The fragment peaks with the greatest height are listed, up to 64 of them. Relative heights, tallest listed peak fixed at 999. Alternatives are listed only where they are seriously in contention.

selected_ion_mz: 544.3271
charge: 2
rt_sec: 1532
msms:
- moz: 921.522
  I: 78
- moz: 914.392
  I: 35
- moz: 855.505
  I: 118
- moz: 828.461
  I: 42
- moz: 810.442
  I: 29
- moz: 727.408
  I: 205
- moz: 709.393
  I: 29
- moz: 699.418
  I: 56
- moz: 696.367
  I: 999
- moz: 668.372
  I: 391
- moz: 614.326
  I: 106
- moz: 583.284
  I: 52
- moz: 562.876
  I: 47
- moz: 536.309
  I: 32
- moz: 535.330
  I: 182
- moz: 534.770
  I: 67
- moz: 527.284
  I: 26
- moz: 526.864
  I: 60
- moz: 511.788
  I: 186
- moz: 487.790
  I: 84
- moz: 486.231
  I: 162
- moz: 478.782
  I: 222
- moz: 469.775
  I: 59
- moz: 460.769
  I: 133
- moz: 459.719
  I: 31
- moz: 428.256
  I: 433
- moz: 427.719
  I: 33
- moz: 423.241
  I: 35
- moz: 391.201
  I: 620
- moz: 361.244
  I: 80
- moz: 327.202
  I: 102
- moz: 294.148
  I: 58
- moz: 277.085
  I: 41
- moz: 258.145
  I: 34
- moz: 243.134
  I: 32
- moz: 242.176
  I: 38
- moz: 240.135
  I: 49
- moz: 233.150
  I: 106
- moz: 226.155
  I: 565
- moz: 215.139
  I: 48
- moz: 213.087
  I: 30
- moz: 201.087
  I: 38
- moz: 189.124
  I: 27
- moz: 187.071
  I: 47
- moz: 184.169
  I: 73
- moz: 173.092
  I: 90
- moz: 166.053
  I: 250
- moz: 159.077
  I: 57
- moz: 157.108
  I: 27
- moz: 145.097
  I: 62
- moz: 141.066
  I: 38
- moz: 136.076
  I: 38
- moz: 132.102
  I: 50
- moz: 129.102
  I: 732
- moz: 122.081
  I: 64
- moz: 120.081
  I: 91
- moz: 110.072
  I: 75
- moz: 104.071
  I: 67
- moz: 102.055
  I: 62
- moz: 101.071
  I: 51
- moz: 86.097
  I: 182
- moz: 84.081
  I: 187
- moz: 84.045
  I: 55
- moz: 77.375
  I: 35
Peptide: REAEKIKTL (confidence 99%)
Mods: none | Calculated monoisotopic mass: 1086.6397 Da | Error: -0.1 ppm | Matched intensity: 27% | Bonds covered: 5 of 8 | Organism: Homo sapiens | Precursor neutral mass: 1086.640 Da
Identified fragments:
b_7²⁺: 428.256
b_8²⁺: 478.782
b_6: 727.408
K-NH3 immonium: 84.081
L/I immonium: 86.097
b_4: 486.231
b_7: 855.505
y_2: 233.150
b_5: 614.326
y_3: 361.244
E immonium: 102.055
b_8-H2O²⁺: 469.775
a_6: 699.418
E-H2O immonium: 84.045
y_1: 132.102
y_2-H2O: 215.139
b_6-H2O: 709.393

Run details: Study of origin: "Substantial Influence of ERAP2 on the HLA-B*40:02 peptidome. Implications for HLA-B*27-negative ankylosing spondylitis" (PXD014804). Origin (species): Homo sapiens. The samples were not digested with a protease. Instrument and fragmentation method: Q Exactive, HCD.